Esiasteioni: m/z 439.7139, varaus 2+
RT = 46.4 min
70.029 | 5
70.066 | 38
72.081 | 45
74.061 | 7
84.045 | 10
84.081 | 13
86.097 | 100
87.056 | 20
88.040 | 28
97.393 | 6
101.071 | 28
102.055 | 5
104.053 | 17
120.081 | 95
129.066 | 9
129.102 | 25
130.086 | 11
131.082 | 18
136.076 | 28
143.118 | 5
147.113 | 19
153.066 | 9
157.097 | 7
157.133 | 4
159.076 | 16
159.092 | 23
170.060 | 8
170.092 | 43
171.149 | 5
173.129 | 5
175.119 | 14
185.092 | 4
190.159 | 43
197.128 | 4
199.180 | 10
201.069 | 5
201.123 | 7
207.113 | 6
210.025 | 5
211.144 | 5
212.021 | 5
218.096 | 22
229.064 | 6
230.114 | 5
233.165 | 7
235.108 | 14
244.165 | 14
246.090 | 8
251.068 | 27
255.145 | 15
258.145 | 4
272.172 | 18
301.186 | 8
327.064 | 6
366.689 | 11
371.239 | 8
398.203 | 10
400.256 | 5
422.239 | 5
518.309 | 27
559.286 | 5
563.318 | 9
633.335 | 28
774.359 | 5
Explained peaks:
| m/z | ion |
|---|---|
| 175.119 | y1 |
| 272.172 | y2 |
| 371.239 | y3 |
| 518.309 | y4 |
| 633.335 | y5 |
| 246.090 | b2 |
| 255.145 | y2-NH3 |
| 229.064 | b2-NH3 |
| 87.056 | a1 |
| 218.096 | a2 |
| 70.066 | P immonium |
| 72.081 | V immonium |
| 88.040 | D immonium |
| 104.053 | M immonium |
| 120.081 | F immonium |
Sequence: NMDFVPR
Estimated probability: 99%
PTMs: none
Formula: C38H59N11O11S
Calculated monoisotopic mass: 877.4116 Da
Precursor mass error: +1.8 ppm
Share of listed intensity explained: 38%
Backbone bonds with an ion: 5 of 6
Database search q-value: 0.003
Protein's organism: Porites lobata
Precursor neutral mass: 877.413 Da
Cleavage: one end was not made by the enzyme
Order taken from the database: N1-M2

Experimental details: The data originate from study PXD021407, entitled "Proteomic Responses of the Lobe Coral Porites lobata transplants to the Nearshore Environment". Source species: Porites lobata. Digestion was done with trypsin. Acquisition details: instrument Q Exactive, fragmentation HCD.